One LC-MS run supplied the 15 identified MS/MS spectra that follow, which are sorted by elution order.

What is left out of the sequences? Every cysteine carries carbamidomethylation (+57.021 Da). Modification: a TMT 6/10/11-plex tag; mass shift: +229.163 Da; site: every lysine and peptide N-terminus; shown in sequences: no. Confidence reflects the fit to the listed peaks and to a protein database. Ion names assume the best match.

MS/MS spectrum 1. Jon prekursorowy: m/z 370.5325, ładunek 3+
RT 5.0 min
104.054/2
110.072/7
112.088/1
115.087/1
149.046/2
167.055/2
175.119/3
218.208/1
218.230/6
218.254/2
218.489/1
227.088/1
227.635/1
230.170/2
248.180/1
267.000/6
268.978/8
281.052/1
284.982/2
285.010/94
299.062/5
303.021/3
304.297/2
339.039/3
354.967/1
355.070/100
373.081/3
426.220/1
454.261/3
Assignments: 110.072 (H immonium), 175.119 (y1), 454.261 (b2), 230.170 (cleaved tag), 104.054 (M immonium), 426.220 (y3), 112.088 (R-NH3 immonium), 227.635 (b2^2)
Top hit: SHMVHNR
How sure: probable, 85%
Runners-up: n/a

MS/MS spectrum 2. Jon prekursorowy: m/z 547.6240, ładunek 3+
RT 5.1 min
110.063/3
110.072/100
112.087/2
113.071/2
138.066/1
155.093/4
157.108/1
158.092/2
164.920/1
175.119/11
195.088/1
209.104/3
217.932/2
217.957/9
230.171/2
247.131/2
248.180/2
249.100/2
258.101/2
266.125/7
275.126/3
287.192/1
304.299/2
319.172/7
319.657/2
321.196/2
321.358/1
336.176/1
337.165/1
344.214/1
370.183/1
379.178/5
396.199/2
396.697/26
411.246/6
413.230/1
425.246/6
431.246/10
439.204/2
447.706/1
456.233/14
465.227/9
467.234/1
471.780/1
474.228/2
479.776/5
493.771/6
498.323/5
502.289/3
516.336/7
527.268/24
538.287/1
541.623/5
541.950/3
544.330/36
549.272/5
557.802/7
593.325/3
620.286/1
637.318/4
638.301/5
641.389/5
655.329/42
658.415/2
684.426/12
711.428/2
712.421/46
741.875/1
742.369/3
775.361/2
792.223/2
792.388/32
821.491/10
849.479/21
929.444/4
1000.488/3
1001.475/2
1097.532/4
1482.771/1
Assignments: 110.072 (H immonium), 712.421 (b6), 655.329 (y6), 544.330 (b4), 792.388 (y7), 396.697 (y7^2), 527.268 (y5), 849.479 (b7), 456.233 (y4), 684.426 (a6), 175.119 (y1), 431.246 (b3), 465.227 (y8^2), 319.172 (y3), 266.125 (internal HQ), 516.336 (a4), 557.802 (b9^2), 425.246 (b7^2), 493.771 (b8^2), 641.389 (b5), 638.301 (y6-NH3), 549.272 (y10^2), 541.623 (prec-H2O^3), 1097.532 (y10), 929.444 (y8), 637.318 (y6-H2O), 275.126 (internal HH), 1000.488 (y9), 593.325 (b10^2), 541.950 (prec-NH3^3), 209.104 (internal AH), 230.171 (cleaved tag), 112.087 (R-NH3 immonium), 775.361 (y7-NH3), 439.204 (y4-NH3), 319.657 (y6-NH3^2), 158.092 (y1-NH3), 247.131 (internal HH-CO), 195.088 (internal HG), 337.165 (internal HQA), 344.214 (b2), 287.192 (b1), 157.108 (y1-H2O)
Top hit: GGSLPAHHQAHGSR
How sure: confident, 99%
Runners-up: n/a

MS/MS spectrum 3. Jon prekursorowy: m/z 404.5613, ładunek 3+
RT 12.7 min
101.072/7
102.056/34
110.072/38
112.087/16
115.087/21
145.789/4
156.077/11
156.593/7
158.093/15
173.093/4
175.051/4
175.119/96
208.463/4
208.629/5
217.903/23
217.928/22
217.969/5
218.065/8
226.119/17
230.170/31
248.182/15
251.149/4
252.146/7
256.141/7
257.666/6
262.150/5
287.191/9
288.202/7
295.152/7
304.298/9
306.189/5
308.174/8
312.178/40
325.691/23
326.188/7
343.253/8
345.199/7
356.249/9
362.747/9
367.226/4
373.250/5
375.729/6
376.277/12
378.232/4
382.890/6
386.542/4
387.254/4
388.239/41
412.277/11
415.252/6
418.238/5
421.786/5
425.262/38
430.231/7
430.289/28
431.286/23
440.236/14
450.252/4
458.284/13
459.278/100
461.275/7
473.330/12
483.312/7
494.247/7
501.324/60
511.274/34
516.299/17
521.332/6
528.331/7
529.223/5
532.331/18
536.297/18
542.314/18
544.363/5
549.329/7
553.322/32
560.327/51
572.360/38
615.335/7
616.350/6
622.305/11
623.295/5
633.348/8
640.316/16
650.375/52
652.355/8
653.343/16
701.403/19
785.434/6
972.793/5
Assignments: 175.119 (y1), 501.324 (b3), 312.178 (y2), 110.072 (H immonium), 572.360 (b4), 102.056 (E immonium), 511.274 (y4), 230.170 (cleaved tag), 430.289 (b2), 701.403 (b5), 640.316 (y5), 112.087 (R-NH3 immonium), 158.093 (y1-NH3), 440.236 (y3), 473.330 (a3), 622.305 (y5-H2O), 412.277 (b2-H2O), 343.253 (b1), 295.152 (y2-NH3), 156.593 (y2^2), 101.072 (Q immonium), 483.312 (b3-H2O), 494.247 (y4-NH3), 256.141 (y4^2), 544.363 (a4), 623.295 (y5-NH3)
Top hit: LSAAEAQHR
How sure: confident, 99%
Runners-up: n/a

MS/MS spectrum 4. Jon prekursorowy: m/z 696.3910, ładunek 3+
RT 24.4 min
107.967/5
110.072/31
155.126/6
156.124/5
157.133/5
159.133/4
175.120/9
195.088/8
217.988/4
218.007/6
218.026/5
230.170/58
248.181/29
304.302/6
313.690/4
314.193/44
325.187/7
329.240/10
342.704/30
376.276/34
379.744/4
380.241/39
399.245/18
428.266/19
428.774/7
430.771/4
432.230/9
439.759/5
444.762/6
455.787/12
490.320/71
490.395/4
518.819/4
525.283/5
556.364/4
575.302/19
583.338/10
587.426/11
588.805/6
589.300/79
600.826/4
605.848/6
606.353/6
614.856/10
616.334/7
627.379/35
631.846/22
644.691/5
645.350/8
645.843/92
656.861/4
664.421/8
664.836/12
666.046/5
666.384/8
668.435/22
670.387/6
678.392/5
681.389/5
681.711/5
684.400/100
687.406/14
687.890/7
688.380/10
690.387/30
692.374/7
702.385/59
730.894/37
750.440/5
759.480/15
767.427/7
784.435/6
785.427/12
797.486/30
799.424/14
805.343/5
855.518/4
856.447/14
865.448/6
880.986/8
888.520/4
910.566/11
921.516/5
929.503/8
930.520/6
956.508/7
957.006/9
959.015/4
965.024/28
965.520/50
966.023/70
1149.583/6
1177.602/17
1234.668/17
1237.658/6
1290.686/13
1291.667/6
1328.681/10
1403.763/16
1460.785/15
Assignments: 684.400 (y4), 645.843 (b7^2), 589.300 (b6^2), 490.320 (y2), 702.385 (b8^2), 230.170 (cleaved tag), 314.193 (y3^2), 380.241 (b3^2), 730.894 (b9^2), 627.379 (y3), 376.276 (y1), 110.072 (H immonium), 797.486 (y5), 690.387 (prec-H2O^3), 342.704 (y4^2), 399.245 (y5^2), 1177.602 (b6), 1403.763 (b8), 1460.785 (b9), 759.480 (b3), 799.424 (b10^2), 856.447 (b11^2), 1290.686 (b7), 455.787 (y6^2), 587.426 (b1), 910.566 (y6), 1328.681 (y9), 195.088 (internal GH), 444.762 (b4^2), 888.520 (b4)
Top hit: KGDECELLGHNK
How sure: confident, 99%
Runners-up: n/a

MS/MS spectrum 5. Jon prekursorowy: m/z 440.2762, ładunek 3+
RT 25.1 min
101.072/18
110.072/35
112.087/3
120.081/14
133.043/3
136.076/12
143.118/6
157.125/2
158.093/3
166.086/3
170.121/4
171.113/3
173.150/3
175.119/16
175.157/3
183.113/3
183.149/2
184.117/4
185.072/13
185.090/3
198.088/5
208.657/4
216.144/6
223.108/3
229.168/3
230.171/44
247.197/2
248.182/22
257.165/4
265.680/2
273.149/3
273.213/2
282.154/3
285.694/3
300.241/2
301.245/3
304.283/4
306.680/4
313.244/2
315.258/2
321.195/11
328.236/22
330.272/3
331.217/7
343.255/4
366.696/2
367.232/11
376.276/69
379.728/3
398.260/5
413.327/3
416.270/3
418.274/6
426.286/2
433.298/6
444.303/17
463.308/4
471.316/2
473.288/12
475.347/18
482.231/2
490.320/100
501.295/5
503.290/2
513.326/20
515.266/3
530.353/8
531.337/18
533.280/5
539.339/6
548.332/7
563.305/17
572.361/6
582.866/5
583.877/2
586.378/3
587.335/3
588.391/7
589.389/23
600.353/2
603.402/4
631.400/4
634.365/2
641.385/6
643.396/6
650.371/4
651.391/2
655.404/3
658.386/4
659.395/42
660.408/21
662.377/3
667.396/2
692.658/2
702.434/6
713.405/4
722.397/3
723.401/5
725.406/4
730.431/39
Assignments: 490.320 (y2), 376.276 (y1), 230.171 (cleaved tag), 659.395 (b4), 730.431 (b5), 589.389 (y3), 513.326 (b3-H2O), 531.337 (b3), 101.072 (Q immonium), 444.303 (b2), 473.288 (y2-NH3), 331.217 (b1), 702.434 (a5), 643.396 (y4-NH3), 572.361 (y3-NH3), 641.385 (b4-H2O), 143.118 (internal AV-CO), 713.405 (b5-NH3), 631.400 (a4), 171.113 (internal AV)
Top hit: TISQAVNK
How sure: confident, 99%
Runners-up: n/a

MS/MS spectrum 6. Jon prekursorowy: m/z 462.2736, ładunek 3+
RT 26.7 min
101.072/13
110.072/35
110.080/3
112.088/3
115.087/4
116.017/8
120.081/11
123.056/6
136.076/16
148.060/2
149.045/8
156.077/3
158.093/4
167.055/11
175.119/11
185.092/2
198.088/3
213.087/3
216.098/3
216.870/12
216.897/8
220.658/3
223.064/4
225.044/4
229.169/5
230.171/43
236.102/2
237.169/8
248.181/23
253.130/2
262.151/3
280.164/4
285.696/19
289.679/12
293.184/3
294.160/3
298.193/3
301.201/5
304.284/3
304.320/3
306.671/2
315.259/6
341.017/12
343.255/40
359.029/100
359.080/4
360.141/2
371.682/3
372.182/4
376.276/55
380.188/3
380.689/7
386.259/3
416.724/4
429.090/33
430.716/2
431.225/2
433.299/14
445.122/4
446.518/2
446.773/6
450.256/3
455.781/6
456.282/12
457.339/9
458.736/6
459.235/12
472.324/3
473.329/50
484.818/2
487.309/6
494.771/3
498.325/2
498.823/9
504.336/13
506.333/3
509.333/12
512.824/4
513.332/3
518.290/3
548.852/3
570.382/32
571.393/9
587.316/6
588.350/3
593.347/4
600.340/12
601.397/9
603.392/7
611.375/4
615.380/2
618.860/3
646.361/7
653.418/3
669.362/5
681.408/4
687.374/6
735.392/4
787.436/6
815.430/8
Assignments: 376.276 (y1), 473.329 (y2), 230.171 (cleaved tag), 343.255 (b1), 570.382 (y3), 285.696 (y3^2), 101.072 (Q immonium), 600.340 (b3), 815.430 (b5), 237.169 (y2^2), 687.374 (b4), 315.259 (a1), 787.436 (a5), 669.362 (b4-H2O), 681.408 (y4-NH3)
Top hit: IPCSQPPK
How sure: confident, 99%
Runners-up: n/a

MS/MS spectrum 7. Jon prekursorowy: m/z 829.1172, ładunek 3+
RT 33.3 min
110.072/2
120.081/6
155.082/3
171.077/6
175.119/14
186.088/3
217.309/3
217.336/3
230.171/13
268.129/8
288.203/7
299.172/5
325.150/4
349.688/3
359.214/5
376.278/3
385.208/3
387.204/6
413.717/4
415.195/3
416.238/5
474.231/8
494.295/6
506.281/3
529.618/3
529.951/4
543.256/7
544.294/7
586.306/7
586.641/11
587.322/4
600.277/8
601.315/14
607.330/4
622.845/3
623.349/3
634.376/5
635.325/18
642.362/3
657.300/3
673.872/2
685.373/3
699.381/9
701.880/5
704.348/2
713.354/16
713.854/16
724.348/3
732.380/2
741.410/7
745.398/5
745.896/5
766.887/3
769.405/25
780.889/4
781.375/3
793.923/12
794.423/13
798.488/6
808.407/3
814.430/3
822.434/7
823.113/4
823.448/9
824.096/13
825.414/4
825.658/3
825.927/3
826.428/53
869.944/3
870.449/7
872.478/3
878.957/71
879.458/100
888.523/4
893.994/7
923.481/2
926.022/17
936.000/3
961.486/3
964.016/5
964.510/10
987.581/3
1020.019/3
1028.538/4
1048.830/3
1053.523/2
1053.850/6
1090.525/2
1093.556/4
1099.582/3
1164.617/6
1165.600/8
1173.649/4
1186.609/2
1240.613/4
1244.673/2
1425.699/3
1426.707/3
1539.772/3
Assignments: 635.325 (b3), 926.022 (y17^2), 175.119 (y1), 230.171 (cleaved tag), 699.381 (y6), 823.448 (prec-NH3^3), 741.410 (y13-NH3^2), 893.994 (b14^2), 288.203 (y2), 120.081 (F immonium), 359.214 (b1), 823.113 (prec-H2O^3), 607.330 (a3), 506.281 (b2), 1099.582 (b18^2), 732.380 (b4), 1186.609 (b10)
Top hit: EFEPPSAGAAATAKPGQEIR
How sure: probable, 90%
Runners-up: n/a

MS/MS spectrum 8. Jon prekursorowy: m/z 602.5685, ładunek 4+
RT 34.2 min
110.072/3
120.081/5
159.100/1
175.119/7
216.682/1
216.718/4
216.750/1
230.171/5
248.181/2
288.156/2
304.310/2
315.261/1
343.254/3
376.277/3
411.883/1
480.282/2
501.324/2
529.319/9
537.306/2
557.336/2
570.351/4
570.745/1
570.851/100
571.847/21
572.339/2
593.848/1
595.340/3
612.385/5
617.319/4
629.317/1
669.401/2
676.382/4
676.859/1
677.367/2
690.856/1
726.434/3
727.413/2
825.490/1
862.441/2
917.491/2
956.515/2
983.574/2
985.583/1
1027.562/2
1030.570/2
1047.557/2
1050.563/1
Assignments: 175.119 (y1), 120.081 (F immonium), 230.171 (cleaved tag), 617.319 (b7^2), 726.434 (y7), 537.306 (b6^2), 669.401 (y6), 480.282 (b5^2), 956.515 (y9), 1027.562 (y10), 690.856 (b8^2)
Top hit: AADKDNCFATEGPNLVAR
How sure: probable, 90%
Runners-up: n/a

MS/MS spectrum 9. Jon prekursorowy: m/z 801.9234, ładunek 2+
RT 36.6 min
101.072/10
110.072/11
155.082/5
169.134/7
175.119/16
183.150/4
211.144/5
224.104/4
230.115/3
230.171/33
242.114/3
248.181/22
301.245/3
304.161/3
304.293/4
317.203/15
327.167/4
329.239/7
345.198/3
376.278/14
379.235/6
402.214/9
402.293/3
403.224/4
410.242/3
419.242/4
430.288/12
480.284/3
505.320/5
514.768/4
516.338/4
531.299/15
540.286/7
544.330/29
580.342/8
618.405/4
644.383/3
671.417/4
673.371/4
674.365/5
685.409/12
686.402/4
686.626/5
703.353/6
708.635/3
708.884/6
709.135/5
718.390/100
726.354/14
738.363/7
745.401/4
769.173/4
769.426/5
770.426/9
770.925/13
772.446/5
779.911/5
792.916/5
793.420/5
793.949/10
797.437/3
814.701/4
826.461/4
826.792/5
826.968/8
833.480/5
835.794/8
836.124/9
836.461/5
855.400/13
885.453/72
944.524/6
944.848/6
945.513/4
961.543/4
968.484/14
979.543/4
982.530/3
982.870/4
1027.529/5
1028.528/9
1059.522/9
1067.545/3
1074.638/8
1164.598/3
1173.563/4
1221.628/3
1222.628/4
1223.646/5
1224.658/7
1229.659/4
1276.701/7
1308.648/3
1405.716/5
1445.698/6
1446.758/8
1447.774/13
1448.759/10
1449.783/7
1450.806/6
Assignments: 718.390 (y6), 885.453 (b6), 230.171 (cleaved tag), 544.330 (b3), 175.119 (y1), 317.203 (b1), 430.288 (b2), 1059.522 (y9), 402.214 (y3-NH3), 770.426 (b5), 793.420 (prec-H2O^2+i), 792.916 (prec-H2O^2), 419.242 (y3), 1173.563 (y10), 516.338 (a3), 402.293 (a2)
Top hit: SLNPEDPTTPFR
How sure: confident, 99%
Runners-up: n/a

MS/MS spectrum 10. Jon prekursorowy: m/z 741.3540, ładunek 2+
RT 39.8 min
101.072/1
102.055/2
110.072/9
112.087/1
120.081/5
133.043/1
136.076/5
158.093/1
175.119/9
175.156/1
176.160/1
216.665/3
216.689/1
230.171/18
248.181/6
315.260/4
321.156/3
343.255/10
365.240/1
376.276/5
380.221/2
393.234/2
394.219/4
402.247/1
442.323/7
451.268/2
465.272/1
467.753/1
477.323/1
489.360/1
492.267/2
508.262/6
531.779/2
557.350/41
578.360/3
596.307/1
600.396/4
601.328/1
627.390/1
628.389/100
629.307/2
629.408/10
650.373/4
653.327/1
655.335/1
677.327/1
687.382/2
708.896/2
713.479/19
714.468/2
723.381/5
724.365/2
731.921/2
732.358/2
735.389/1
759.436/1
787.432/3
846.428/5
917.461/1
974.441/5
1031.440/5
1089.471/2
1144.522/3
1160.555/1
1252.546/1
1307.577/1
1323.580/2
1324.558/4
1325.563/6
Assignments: 230.171 (cleaved tag), 175.119 (y1), 508.262 (b2), 120.081 (F immonium), 1031.440 (b6), 974.441 (y7), 136.076 (Y immonium), 1144.522 (b7), 321.156 (y2-NH3), 451.268 (y3), 1089.471 (y8), 393.234 (b1), 102.055 (E immonium), 112.087 (R-NH3 immonium), 158.093 (y1-NH3), 365.240 (a1), 655.335 (b3), 1307.577 (b8), 133.043 (C(cam) immonium)
Top hit: YDFSCELYR
How sure: probable, 90%
Runners-up: n/a

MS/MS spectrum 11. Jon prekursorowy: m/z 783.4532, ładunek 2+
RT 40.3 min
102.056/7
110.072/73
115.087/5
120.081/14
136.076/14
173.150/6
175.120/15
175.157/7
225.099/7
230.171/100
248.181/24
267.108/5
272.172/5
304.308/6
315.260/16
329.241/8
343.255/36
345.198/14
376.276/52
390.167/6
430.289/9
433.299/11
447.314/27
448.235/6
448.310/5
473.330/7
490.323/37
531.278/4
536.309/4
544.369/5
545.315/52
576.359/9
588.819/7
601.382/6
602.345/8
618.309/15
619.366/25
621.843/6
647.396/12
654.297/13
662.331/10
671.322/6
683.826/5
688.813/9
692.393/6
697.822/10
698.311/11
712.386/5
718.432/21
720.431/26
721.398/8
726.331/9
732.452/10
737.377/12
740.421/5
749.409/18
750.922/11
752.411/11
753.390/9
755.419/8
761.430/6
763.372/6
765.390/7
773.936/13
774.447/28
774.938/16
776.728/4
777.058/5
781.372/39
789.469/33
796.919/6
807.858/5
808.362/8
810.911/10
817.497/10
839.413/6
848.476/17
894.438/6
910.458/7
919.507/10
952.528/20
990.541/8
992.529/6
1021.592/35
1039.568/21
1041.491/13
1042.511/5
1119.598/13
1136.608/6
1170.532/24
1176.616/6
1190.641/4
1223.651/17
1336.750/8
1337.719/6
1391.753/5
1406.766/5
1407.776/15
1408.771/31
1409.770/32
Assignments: 230.171 (cleaved tag), 376.276 (y1), 545.315 (b3), 343.255 (b1), 1021.592 (y8), 774.447 (prec-H2O^2), 447.314 (y2), 718.432 (y5), 749.409 (b5), 1223.651 (y10), 848.476 (b6), 774.938 (prec-NH3^2), 315.260 (a1), 120.081 (F immonium), 1119.598 (b9), 647.396 (y4), 919.507 (b7), 817.497 (y6), 430.289 (b2), 576.359 (y3), 990.541 (b8), 602.345 (b4), 102.056 (E immonium), 1136.608 (y9), 1190.641 (b10)
Top hit: LSDGFVAAEAK
How sure: confident, 99%
Runners-up: n/a

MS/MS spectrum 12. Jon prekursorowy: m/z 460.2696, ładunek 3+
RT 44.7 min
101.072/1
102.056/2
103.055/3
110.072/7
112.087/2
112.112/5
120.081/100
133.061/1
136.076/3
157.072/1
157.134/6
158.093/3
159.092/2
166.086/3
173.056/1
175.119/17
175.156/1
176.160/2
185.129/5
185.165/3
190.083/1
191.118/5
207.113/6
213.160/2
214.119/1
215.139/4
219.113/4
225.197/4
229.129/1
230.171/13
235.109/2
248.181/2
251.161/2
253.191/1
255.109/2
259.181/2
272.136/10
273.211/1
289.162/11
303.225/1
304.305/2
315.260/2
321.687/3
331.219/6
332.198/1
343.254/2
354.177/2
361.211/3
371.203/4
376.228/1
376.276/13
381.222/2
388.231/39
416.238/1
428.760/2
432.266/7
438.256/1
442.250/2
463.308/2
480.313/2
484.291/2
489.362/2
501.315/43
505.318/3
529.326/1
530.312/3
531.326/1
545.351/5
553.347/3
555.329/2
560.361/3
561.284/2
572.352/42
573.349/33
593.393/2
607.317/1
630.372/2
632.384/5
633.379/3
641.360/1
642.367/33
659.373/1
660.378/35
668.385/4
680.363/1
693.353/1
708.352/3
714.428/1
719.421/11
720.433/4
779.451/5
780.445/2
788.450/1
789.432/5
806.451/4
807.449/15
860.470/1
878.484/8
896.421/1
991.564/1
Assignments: 120.081 (F immonium), 501.315 (y4), 572.352 (y5), 388.231 (y3), 660.378 (b4), 642.367 (b4-H2O), 573.349 (b3), 175.119 (y1), 807.449 (b5), 230.171 (cleaved tag), 289.162 (y2), 719.421 (y6), 272.136 (y2-NH3), 878.484 (b6), 432.266 (a2), 207.113 (internal SF-CO), 157.134 (internal AL-CO), 331.219 (b1), 789.432 (b5-H2O), 779.451 (a5), 185.129 (internal AL), 545.351 (a3), 191.118 (internal FA-CO), 632.384 (a4), 806.451 (y7), 219.113 (internal FA), 371.203 (y3-NH3), 185.165 (internal LV-CO), 158.093 (y1-NH3), 112.087 (R-NH3 immonium), 251.161 (y4^2), 442.250 (b2-H2O), 484.291 (y4-NH3), 102.056 (E immonium), 235.109 (internal SF), 213.160 (internal LV), 332.198 (internal FAL), 788.450 (y7-H2O), 214.119 (internal VN), 303.225 (a1), 860.470 (b6-H2O), 991.564 (b7)
Top hit: TELSFALVNR
How sure: confident, 99%
Runners-up: n/a

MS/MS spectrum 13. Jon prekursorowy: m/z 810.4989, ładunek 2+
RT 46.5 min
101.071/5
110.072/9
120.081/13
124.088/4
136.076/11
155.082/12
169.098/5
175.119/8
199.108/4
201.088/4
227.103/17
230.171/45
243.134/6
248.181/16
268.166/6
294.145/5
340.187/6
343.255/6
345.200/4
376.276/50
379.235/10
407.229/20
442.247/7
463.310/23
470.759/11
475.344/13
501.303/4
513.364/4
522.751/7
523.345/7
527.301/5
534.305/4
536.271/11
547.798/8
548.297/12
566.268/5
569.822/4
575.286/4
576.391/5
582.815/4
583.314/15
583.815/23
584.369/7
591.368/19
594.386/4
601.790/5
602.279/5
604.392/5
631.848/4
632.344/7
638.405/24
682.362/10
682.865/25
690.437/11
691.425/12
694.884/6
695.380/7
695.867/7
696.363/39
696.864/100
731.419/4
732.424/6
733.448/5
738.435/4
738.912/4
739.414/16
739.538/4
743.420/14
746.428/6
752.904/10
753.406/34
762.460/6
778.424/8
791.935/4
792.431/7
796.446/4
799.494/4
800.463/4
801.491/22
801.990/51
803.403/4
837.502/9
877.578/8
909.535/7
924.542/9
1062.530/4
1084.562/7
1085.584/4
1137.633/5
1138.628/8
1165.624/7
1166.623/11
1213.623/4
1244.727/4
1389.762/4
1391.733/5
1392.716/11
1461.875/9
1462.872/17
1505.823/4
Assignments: 801.990 (prec-NH3^2), 376.276 (y1), 230.171 (cleaved tag), 638.405 (y9^2), 801.491 (prec-H2O^2), 743.420 (b4), 120.081 (F immonium), 690.437 (y4-NH3), 877.578 (y6), 523.345 (y2), 594.386 (y3), 1244.727 (b9), 345.200 (b1), 501.303 (b2), 800.463 (b5)
Top hit: DRLEGLLAFK
How sure: probable, 95%
Runners-up: n/a

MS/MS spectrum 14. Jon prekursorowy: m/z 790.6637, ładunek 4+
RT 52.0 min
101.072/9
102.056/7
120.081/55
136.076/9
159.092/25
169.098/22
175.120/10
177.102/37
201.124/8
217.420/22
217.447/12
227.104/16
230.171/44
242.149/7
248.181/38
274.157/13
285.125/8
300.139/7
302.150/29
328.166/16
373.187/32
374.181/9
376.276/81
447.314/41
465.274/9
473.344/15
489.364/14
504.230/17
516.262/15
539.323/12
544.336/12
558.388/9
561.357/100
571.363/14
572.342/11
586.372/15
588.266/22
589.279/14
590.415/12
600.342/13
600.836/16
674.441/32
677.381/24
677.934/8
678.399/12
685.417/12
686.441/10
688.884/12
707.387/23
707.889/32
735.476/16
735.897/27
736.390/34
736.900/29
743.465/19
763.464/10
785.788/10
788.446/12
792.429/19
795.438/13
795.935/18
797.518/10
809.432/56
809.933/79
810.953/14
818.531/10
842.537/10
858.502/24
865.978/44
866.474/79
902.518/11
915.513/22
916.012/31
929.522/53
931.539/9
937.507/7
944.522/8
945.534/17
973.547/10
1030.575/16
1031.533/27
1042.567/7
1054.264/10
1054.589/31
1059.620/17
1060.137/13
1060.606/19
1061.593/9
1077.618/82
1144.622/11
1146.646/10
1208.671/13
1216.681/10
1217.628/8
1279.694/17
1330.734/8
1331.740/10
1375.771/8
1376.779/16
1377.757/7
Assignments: 120.081 (F immonium), 929.522 (y8), 230.171 (cleaved tag), 736.390 (y13-NH3^2), 1031.533 (b8), 735.897 (y13-H2O^2), 159.092 (W immonium), 1030.575 (y9), 586.372 (b4), 571.363 (y5), 685.417 (y6), 788.446 (b6), 1144.622 (b9), 1216.681 (y10), 175.120 (y1), 558.388 (a4), 465.274 (y8^2), 101.072 (Q immonium), 102.056 (E immonium)
Top hit: SGVISDNELQQALSNGTWTPFNPVTVR
How sure: probable, 90%
Runners-up: n/a

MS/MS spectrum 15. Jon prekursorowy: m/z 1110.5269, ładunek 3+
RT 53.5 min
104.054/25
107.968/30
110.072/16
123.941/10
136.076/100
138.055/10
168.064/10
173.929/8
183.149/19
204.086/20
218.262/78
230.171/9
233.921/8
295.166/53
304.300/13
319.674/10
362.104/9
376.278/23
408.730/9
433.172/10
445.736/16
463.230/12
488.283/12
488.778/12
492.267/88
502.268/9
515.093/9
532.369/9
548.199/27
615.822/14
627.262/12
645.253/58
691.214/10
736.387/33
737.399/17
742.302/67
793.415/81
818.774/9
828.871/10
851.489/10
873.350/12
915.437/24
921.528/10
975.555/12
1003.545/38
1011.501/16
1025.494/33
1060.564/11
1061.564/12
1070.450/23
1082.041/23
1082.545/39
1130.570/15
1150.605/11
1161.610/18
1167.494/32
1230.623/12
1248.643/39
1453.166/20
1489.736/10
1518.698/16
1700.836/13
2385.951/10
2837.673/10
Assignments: 136.076 (Y immonium), 492.267 (b2), 793.415 (b5), 645.253 (internal PPGYDD), 295.166 (y2), 1082.545 (b19^2+i), 1248.643 (b10), 1003.545 (b7), 1025.494 (b18^2), 736.387 (b4), 1167.494 (y10), 548.199 (internal PGYDD), 104.054 (M immonium), 1070.450 (y9), 1082.041 (b19^2), 1161.610 (b9), 110.072 (H immonium), 1130.570 (b20^2), 1700.836 (b15), 1230.623 (b10-H2O), 975.555 (a7), 1061.564 (b8+i), 463.230 (internal PDHL), 1060.564 (b8), 1489.736 (b13), 433.172 (internal PGYD), 230.171 (cleaved tag), 362.104 (internal DDM)
Top hit: FDPFGPIGTSPSGPNPDHLPPPGYDDMYL
How sure: probable, 90%
Runners-up: n/a

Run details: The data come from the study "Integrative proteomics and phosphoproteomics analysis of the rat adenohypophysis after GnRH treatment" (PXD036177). This sample is of Rattus norvegicus origin. Experimental condition: material: adenohypophysis; multiplexed conditions: negative control and GnRH (gonadorelin) treated. Cleavage enzyme: trypsin. Fragmentation: HCD; instrument: Q Exactive HF.